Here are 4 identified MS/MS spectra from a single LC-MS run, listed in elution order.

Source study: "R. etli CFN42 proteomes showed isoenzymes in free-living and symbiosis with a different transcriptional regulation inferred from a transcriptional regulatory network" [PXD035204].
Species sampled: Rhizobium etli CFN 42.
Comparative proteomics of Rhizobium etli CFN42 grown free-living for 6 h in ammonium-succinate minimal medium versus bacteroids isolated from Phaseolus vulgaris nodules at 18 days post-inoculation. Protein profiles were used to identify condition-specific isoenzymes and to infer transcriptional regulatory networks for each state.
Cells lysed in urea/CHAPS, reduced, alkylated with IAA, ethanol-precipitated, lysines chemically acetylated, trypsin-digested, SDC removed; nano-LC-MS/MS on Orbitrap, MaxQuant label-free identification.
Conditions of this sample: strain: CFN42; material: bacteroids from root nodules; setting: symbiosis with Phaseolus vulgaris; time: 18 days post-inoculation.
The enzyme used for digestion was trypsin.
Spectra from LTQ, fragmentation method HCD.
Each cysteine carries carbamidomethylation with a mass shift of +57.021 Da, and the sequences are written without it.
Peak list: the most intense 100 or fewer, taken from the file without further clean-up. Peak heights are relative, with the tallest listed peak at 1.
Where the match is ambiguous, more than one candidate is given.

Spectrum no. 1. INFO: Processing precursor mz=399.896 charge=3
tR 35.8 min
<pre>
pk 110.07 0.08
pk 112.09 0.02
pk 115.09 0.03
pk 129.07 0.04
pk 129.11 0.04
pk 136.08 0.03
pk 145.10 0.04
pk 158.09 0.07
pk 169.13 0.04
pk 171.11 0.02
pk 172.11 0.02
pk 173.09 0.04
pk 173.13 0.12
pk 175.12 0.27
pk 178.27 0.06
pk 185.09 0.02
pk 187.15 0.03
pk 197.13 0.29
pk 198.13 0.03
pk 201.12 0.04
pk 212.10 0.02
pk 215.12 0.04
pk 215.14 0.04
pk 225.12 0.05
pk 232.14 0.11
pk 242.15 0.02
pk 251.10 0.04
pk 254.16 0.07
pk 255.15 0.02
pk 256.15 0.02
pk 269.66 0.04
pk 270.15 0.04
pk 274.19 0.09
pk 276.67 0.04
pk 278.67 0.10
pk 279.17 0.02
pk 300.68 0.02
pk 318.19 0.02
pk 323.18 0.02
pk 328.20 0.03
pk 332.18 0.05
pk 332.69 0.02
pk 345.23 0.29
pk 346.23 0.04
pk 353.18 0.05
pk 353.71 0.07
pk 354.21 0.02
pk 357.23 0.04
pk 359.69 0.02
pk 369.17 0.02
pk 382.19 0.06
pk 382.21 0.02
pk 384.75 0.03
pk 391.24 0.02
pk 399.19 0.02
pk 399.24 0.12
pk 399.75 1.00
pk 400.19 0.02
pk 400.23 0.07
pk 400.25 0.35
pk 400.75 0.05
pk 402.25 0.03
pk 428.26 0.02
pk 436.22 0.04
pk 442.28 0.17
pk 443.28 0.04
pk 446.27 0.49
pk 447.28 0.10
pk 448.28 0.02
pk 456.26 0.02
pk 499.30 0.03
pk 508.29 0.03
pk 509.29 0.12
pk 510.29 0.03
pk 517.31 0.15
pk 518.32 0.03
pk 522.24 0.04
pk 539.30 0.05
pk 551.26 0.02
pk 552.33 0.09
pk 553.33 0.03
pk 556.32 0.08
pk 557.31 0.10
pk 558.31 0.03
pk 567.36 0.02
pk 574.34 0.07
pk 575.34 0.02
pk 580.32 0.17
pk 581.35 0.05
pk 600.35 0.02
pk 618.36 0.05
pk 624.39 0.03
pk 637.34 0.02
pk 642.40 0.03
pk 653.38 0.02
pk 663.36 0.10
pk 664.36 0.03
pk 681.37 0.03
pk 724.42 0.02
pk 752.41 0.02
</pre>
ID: PRPTGATATLGR
Chance of being right: 0.90
PTMs: none
Theoretical neutral mass: 1196.6626 Da
Measured neutral mass: 1196.666 Da
Ions assigned: imm(R-17) = 112.09, int(GA) = 129.07, int(AT-28) = 145.10, y1-17 = 158.09, int(LG) = 171.11, int(AT) = 173.09, y1 = 175.12, int(TL-28) = 187.15, int(TL-18) = 197.13, int(TL-18) iso1 = 198.13, y2-17 = 215.12, int(TL) = 215.14, y2 = 232.14, b2 = 254.16, b5^2+ = 255.15, y6-18^2+ = 300.68, y3-17 = 328.20, b7-18^2+ = 332.18, b7-18^2+ iso1 = 332.69, y3 = 345.23, y3 iso1 = 346.23, y4-18 = 428.26, y4 = 446.27, y4 iso1 = 447.28, y4 iso2 = 448.28, y5-18 = 499.30, b5 = 509.29, b5 iso1 = 510.29, y5 = 517.31, y5 iso1 = 518.32, a6 = 552.33, a6 iso1 = 553.33, b6 = 580.32, y6-18 = 600.35, y6 = 618.36, a7 = 653.38, b7-18 = 663.36, b7-18 iso1 = 664.36, b7 = 681.37, a8 = 724.42, b8 = 752.41

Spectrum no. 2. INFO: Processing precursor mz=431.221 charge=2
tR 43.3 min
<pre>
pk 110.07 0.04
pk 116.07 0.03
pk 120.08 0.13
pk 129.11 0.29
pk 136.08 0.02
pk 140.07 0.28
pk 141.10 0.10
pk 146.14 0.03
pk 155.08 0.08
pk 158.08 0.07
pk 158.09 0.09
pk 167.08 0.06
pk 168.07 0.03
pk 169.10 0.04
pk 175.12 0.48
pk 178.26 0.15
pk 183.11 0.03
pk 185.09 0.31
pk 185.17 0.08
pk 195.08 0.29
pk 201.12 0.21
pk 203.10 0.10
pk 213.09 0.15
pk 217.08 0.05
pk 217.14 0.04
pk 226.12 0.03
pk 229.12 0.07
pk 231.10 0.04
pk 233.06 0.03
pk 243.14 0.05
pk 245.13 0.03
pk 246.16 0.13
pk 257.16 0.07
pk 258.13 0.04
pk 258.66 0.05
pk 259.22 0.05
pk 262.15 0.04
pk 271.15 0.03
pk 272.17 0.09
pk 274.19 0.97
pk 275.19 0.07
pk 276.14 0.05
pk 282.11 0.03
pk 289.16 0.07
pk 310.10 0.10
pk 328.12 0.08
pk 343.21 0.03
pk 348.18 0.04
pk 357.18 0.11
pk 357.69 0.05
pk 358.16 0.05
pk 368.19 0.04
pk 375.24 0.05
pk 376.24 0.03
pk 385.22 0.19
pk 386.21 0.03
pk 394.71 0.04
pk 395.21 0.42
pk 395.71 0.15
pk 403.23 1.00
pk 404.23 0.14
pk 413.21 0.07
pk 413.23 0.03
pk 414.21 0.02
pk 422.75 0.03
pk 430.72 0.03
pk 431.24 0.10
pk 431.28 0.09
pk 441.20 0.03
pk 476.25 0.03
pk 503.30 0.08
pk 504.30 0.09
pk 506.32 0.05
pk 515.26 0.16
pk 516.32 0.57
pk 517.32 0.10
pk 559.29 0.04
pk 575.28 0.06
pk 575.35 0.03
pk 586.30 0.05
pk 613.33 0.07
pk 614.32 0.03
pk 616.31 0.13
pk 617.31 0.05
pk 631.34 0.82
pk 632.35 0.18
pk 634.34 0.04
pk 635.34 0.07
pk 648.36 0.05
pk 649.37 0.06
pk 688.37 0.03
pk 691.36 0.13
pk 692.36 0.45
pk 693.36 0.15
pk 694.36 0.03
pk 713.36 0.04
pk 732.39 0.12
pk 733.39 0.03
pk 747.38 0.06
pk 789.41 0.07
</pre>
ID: ETDLEVR
Chance of being right: 0.98
PTMs: none
Theoretical neutral mass: 860.4240 Da
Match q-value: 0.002
Source protein: Probable aldehyde dehydrogenase protein (RHE_PF00534, Q2JYB3)
Location: 60-66
Measured neutral mass: 860.427 Da
Ions assigned: y1-17 = 158.09, y1 = 175.12, int(DL-28) = 201.12, a2 = 203.10, b2-18 = 213.09, int(TD) = 217.08, int(DL) = 229.12, b2 = 231.10, int(LE) = 243.14, y2-17 = 257.16, y4^2+ = 258.66, y2 = 274.19, y2 iso1 = 275.19, b3-18 = 328.12, int(DLE) = 358.16, y3-18 = 385.22, y3-17 = 386.21, y3 = 403.23, y3 iso1 = 404.23, b4-18 = 441.20, y4 = 516.32, y4 iso1 = 517.32, y5-18 = 613.33, y5-17 = 614.32, y5 = 631.34, y5 iso1 = 632.35, y6 = 732.39, y6 iso1 = 733.39
Likely co-fragmented peptide: APGMQISR, 2+, precursor 430.23. Ions: b2 = 169.10, b3 = 226.12, y2 = 262.15, y3 = 375.24, y4 = 503.30, y5 = 634.34, y6 = 691.36

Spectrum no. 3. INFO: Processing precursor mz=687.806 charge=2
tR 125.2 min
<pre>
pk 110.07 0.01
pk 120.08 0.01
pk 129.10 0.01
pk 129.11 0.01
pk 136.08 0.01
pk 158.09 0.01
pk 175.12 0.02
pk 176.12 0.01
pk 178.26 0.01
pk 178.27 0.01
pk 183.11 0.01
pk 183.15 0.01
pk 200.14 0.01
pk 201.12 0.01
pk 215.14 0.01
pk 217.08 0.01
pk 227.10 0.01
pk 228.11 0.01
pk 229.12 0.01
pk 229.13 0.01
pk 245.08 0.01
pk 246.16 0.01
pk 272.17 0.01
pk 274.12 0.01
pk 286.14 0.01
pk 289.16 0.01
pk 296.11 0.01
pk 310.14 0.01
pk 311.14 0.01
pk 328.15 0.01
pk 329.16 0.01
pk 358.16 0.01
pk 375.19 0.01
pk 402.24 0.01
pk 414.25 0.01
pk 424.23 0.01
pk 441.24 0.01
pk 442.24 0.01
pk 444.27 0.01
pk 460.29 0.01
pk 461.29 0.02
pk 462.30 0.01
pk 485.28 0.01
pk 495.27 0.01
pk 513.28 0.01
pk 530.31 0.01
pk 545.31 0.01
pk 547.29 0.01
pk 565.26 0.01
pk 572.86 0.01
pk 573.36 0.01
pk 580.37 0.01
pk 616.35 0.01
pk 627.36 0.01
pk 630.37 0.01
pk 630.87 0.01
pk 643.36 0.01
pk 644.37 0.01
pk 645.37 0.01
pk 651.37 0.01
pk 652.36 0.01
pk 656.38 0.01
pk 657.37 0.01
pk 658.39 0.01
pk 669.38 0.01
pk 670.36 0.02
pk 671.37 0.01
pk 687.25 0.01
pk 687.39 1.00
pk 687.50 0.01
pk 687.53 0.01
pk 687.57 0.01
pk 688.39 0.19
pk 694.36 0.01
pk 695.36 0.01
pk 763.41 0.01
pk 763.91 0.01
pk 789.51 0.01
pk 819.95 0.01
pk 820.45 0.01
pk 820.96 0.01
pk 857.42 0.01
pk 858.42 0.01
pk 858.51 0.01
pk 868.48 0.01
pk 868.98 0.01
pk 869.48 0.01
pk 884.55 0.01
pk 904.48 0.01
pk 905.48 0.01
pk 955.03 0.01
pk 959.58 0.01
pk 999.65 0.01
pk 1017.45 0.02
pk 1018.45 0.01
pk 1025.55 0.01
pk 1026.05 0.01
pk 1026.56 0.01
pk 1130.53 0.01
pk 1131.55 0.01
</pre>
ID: DEICYFGSIDR
Chance of being right: 0.98
PTMs: only the fixed ones
Theoretical neutral mass: 1373.5922 Da
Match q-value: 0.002
Source protein: Peptidase protein (RHE_CH01459, Q2KA74)
Location: 165-175
Measured neutral mass: 1373.597 Da
Ions assigned: imm(F) = 120.08, imm(Y) = 136.08, y1-17 = 158.09, y1 = 175.12, y1 iso1 = 176.12, a2 = 217.08, b2 = 245.08, b3 = 358.16, y5 = 547.29, y6 = 694.36, y6 iso1 = 695.36, y7 = 857.42, y7 iso1 = 858.42, y8 = 1017.45, y8 iso1 = 1018.45, y9 = 1130.53

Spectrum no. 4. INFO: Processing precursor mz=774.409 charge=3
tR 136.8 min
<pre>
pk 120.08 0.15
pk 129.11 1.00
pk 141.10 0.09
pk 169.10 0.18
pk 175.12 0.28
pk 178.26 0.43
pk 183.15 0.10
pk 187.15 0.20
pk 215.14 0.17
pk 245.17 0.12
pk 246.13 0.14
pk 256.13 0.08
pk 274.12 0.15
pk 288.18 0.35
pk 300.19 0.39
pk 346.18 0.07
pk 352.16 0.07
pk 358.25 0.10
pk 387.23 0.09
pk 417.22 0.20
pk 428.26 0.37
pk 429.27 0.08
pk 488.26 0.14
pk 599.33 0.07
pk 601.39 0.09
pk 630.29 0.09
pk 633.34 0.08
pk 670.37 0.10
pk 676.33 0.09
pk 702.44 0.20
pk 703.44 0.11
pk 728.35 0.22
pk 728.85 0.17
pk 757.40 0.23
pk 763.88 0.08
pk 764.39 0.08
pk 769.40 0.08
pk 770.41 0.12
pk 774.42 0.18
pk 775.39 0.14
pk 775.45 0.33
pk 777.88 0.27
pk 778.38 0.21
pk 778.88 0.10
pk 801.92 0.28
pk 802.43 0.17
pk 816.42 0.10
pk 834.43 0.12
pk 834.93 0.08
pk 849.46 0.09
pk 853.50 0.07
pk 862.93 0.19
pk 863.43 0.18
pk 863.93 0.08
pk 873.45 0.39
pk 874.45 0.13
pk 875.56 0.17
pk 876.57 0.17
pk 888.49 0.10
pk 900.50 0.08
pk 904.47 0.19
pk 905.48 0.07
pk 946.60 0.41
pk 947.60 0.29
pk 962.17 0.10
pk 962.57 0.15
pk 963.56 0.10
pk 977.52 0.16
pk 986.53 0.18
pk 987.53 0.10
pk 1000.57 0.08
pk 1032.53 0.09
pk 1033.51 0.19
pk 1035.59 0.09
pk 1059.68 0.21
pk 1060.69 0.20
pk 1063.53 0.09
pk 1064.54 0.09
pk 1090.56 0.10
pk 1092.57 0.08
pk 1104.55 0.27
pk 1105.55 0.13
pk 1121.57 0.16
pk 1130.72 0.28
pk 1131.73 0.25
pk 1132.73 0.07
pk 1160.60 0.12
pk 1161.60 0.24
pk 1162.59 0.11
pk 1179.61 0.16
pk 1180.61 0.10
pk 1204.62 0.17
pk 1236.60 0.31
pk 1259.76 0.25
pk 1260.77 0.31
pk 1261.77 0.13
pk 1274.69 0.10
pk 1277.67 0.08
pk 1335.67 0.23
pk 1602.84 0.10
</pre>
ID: DHVHEAFAAHGSPVVLGPISPAI
Chance of being right: 0.90
PTMs: none
Theoretical neutral mass: 2320.1964 Da
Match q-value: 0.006
Source protein: Probable transcriptional regulator protein, GntR family (RHE_CH02089, Q2K8G3)
Location: 215-237
Measured neutral mass: 2320.205 Da
Ions assigned: imm(F) = 120.08, y3 = 300.19, b3 = 352.16, b12^2+ = 630.29, b14^2+ = 728.35, b14^2+ iso1 = 728.85, b15^2+ = 777.88, b15^2+ iso1 = 778.38, b15^2+ iso2 = 778.88, b16^2+ = 834.43, b16^2+ iso1 = 834.93, b17^2+ = 862.93, b17^2+ iso1 = 863.43, b17^2+ iso2 = 863.93